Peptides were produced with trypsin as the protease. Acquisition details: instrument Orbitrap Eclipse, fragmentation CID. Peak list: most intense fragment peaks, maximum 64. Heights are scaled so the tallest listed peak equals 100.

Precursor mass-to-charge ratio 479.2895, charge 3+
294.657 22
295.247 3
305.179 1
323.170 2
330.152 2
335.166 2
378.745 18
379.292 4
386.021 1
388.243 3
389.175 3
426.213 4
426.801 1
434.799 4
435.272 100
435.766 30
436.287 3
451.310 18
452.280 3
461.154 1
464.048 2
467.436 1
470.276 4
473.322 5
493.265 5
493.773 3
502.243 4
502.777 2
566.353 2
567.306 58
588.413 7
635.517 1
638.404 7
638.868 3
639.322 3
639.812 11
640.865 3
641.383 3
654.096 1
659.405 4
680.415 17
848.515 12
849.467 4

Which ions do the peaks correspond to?
- y1 +K(tmtpro), 451.310
- y3 +AH, 659.405
- y4^2 +P, 378.745
- y5^2 +L, 435.272
- b1 +(tmtpro)-F, 452.280
- b2 +D, 567.306
- b3 +L, 680.415
- b5 +PA, 848.515
- b6^2 +H, 493.265
- y5^2 iso1, 435.766
- b6^2 iso1, 493.773

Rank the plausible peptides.
1. (tmtpro)-FDLPAHK(tmtpro), 99%